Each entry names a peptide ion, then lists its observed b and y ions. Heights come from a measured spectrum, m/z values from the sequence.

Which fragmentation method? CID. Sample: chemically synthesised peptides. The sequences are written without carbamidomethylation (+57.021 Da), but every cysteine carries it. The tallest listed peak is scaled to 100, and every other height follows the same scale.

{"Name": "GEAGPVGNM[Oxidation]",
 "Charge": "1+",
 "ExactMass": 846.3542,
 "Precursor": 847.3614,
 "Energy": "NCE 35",
 "peaks": [[280.096, 3, "y_2"], [337.118, 16, "y_3"], [412.183, 2, "b_5"], [436.186, 9, "y_4"], [511.251, 62, "b_6"], [533.239, 72, "y_5"], [568.273, 17, "b_7"], [590.260, 97, "y_6"], [661.297, 100, "y_7"], [682.315, 22, "b_8"]]}

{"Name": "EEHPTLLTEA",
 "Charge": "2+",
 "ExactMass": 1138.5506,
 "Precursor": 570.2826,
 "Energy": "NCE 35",
 "peaks": [[219.098, 6, "y_2"], [297.630, 2, "b_5 2+"], [320.145, 19, "y_3"], [396.151, 4, "b_3"], [410.714, 2, "b_7 2+"], [433.229, 9, "y_4"], [461.237, 5, "b_8 2+"], [493.204, 8, "b_4"], [525.759, 100, "b_9 2+"], [546.313, 6, "y_5"], [594.252, 2, "b_5"], [707.336, 5, "b_6"], [744.414, 2, "y_7"], [820.420, 20, "b_7"], [881.473, 1, "y_8"], [921.468, 20, "b_8"], [1050.510, 2, "b_9"]]}

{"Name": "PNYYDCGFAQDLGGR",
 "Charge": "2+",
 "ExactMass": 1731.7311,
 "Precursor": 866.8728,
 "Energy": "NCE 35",
 "peaks": [[289.162, 9, "y_3"], [375.166, 20, "b_3"], [402.246, 31, "y_4"], [460.733, 2, "y_9 2+"], [517.273, 24, "y_5"], [538.230, 10, "b_4"], [598.262, 1, "y_11 2+"], [645.331, 25, "y_6"], [653.257, 57, "b_5"], [679.793, 2, "y_12 2+"], [716.369, 57, "y_7"], [761.325, 11, "y_13 2+"], [813.287, 11, "b_6"], [818.346, 5, "y_14 2+"], [920.458, 41, "y_9"], [1017.377, 12, "b_8"], [1080.489, 100, "y_10"], [1088.414, 11, "b_9"], [1195.516, 66, "y_11"], [1216.473, 9, "b_10"], [1331.500, 22, "b_11"], [1358.579, 38, "y_12"], [1444.584, 10, "b_12"], [1501.605, 1, "b_13"], [1521.643, 28, "y_13"], [1558.627, 2, "b_14"], [1635.686, 2, "y_14"]]}

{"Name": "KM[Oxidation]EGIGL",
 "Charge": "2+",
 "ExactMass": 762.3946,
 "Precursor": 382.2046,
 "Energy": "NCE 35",
 "peaks": [[132.102, 14, "y_1"], [189.123, 56, "y_2"], [276.138, 3, "b_2"], [302.207, 3, "y_3"], [316.657, 6, "b_6 2+"], [359.229, 27, "y_4"], [405.180, 4, "b_3"], [462.202, 2, "b_4"], [488.271, 4, "y_5"], [575.286, 100, "b_5"], [632.307, 33, "b_6"], [635.307, 2, "y_6"]]}

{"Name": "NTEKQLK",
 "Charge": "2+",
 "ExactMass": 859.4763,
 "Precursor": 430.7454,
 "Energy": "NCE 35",
 "peaks": [[147.113, 27, "y_1"], [216.098, 40, "b_2"], [258.679, 3, "y_4 2+"], [260.197, 18, "y_2"], [301.151, 3, "b_5 2+"], [323.200, 3, "y_5 2+"], [345.140, 21, "b_3"], [357.693, 8, "b_6 2+"], [373.724, 95, "y_6 2+"], [388.255, 27, "y_3"], [473.235, 6, "b_4"], [516.350, 52, "y_4"], [601.294, 21, "b_5"], [645.393, 100, "y_5"], [714.378, 42, "b_6"], [746.441, 10, "y_6"]]}

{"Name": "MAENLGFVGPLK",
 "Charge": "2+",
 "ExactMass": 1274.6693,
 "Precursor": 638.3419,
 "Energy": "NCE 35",
 "peaks": [[203.085, 5, "b_2"], [260.197, 6, "y_2"], [332.127, 8, "b_3"], [357.250, 16, "y_3"], [359.218, 3, "y_7 2+"], [414.271, 65, "y_4"], [415.760, 14, "y_8 2+"], [446.170, 21, "b_4"], [513.340, 22, "y_5"], [537.303, 11, "y_10 2+"], [559.254, 40, "b_5"], [572.822, 10, "y_11 2+"], [616.276, 24, "b_6"], [660.408, 15, "y_6"], [717.429, 100, "y_7"], [763.344, 6, "b_7"], [830.513, 23, "y_8"], [862.413, 21, "b_8"], [919.434, 13, "b_9"], [944.556, 16, "y_9"], [1016.487, 2, "b_10"], [1073.599, 19, "y_10"], [1129.571, 10, "b_11"], [1144.636, 5, "y_11"]]}

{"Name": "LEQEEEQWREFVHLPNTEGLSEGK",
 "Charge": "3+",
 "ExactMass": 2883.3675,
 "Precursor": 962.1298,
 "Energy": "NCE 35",
 "peaks": [[371.193, 2, "b_3"], [420.209, 2, "y_4"], [500.235, 1, "b_4"], [516.254, 2, "y_10 2+"], [533.293, 1, "y_5"], [572.796, 3, "y_11 2+"], [590.314, 5, "y_6"], [614.783, 1, "b_9 2+"], [629.278, 3, "b_5"], [641.325, 7, "y_12 2+"], [679.305, 6, "b_10 2+"], [690.859, 2, "y_13 2+"], [719.357, 3, "y_7"], [752.839, 3, "b_11 2+"], [758.320, 2, "b_6"], [764.394, 2, "y_14 2+"], [802.373, 7, "b_12 2+"], [820.405, 4, "y_8"], [828.915, 6, "y_15 2+"], [870.902, 80, "b_13 2+"], [886.379, 4, "b_7"], [906.966, 8, "y_16 2+"], [927.444, 83, "b_14 2+"], [934.448, 14, "y_9"], [975.971, 1, "b_15 2+"], [1000.005, 3, "y_17 2+"], [1031.500, 100, "y_10"], [1032.992, 11, "b_16 2+"], [1064.035, 3, "y_18 2+"], [1072.458, 1, "b_8"], [1083.516, 2, "b_17 2+"], [1128.556, 7, "y_19 2+"], [1144.584, 16, "y_11"], [1148.037, 5, "b_18 2+"], [1176.548, 5, "b_19 2+"], [1193.077, 3, "y_20 2+"], [1228.559, 2, "b_9"], [1233.090, 4, "b_20 2+"], [1257.598, 4, "y_21 2+"], [1276.606, 5, "b_21 2+"], [1281.643, 7, "y_12"], [1321.628, 6, "y_22 2+"], [1341.128, 17, "b_22 2+"], [1357.602, 3, "b_10"], [1369.638, 5, "b_23 2+"], [1380.712, 3, "y_13"], [1504.670, 3, "b_11"], [1603.739, 17, "b_12"], [1740.798, 1, "b_13"], [1853.882, 2, "b_14"]]}

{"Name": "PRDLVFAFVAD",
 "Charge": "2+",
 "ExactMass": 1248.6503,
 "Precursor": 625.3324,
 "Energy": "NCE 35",
 "peaks": [[205.082, 7, "y_2"], [254.161, 1, "b_2"], [304.150, 7, "y_3"], [400.227, 8, "b_7 2+"], [451.219, 11, "y_4"], [473.761, 54, "b_8 2+"], [482.272, 3, "b_4"], [522.256, 6, "y_5"], [523.295, 100, "b_9 2+"], [558.814, 60, "b_10 2+"], [581.341, 22, "b_5"], [669.324, 10, "y_6"], [728.409, 16, "b_6"], [768.393, 1, "y_7"], [799.446, 33, "b_7"], [946.515, 61, "b_8"], [1045.583, 33, "b_9"]]}

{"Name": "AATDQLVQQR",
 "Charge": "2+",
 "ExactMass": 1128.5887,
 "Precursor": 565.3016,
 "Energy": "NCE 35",
 "peaks": [[175.119, 5, "y_1"], [244.129, 5, "b_3"], [303.178, 28, "y_2"], [359.156, 6, "b_4"], [386.227, 4, "y_6 2+"], [431.236, 100, "y_3"], [443.741, 3, "y_7 2+"], [487.215, 10, "b_5"], [494.265, 46, "y_8 2+"], [530.305, 62, "y_4"], [600.299, 23, "b_6"], [643.389, 25, "y_5"], [699.367, 45, "b_7"], [771.447, 16, "y_6"], [827.426, 16, "b_8"], [886.474, 9, "y_7"], [955.484, 9, "b_9"], [987.522, 4, "y_8"]]}

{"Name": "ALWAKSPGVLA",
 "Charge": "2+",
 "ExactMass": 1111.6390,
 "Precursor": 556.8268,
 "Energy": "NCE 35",
 "peaks": [[185.128, 7, "b_2"], [203.139, 5, "y_2"], [302.207, 1, "y_3"], [329.190, 10, "b_6 2+"], [359.229, 2, "y_4"], [371.208, 25, "b_3"], [371.727, 5, "y_8 2+"], [406.227, 2, "b_8 2+"], [442.245, 21, "b_4"], [456.282, 14, "y_5"], [464.766, 78, "y_9 2+"], [512.303, 100, "b_10 2+"], [521.308, 12, "y_10 2+"], [543.314, 3, "y_6"], [570.340, 3, "b_5"], [657.372, 7, "b_6"], [671.409, 18, "y_7"], [742.446, 33, "y_8"], [811.446, 3, "b_8"], [910.515, 21, "b_9"], [928.525, 17, "y_9"]]}

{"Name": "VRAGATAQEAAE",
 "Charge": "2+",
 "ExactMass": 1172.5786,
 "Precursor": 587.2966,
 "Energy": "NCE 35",
 "peaks": [[219.098, 15, "y_2"], [256.177, 5, "b_2"], [290.135, 5, "y_3"], [327.214, 3, "b_3"], [378.212, 2, "b_8 2+"], [384.235, 2, "b_4"], [419.177, 10, "y_4"], [442.733, 11, "b_9 2+"], [455.272, 20, "b_5"], [478.251, 60, "b_10 2+"], [513.770, 100, "b_11 2+"], [547.236, 9, "y_5"], [556.320, 14, "b_6"], [618.273, 3, "y_6"], [627.357, 12, "b_7"], [719.321, 5, "y_7"], [755.416, 23, "b_8"], [847.379, 2, "y_9"], [884.458, 23, "b_9"], [918.416, 9, "y_10"], [955.496, 54, "b_10"], [1026.533, 26, "b_11"]]}

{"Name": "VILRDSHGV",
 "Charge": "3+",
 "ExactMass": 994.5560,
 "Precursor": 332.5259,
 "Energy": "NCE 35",
 "peaks": [[213.160, 9, "b_2"], [392.209, 100, "y_7 2+"], [439.746, 1, "b_8 2+"], [448.751, 38, "y_8 2+"]]}